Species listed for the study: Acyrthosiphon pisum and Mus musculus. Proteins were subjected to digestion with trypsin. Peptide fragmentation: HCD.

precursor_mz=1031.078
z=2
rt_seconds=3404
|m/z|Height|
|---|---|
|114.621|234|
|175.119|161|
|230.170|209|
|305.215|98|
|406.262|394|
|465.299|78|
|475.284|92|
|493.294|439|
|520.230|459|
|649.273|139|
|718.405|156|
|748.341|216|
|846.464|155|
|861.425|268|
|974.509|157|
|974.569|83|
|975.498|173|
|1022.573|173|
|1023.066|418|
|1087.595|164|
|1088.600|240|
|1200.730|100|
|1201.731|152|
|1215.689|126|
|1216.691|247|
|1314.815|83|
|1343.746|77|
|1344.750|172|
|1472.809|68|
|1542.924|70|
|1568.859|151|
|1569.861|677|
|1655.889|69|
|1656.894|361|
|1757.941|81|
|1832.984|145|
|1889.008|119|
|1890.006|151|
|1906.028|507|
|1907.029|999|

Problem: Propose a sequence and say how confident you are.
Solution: TSPQQK[+304.2071]LIIVEGC[+57.0215]QR (almost certain)

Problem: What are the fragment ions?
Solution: [(175.119, "y1"), (305.215, "whole tag"), (520.230, "y4"), (649.273, "y5"), (748.341, "y6"), (861.425, "y7"), (974.509, "y8"), (1087.595, "y9"), (1200.730, "b8")]

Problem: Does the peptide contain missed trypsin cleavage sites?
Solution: Missed sites: 1, after K6.

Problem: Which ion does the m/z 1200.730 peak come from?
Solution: That's b8 at m/z 1200.730, in other words the first 8 residues (TSPQQKLI), charge 1+.

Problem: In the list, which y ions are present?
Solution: y1, y4, y5, y6, y7, y8 and y9.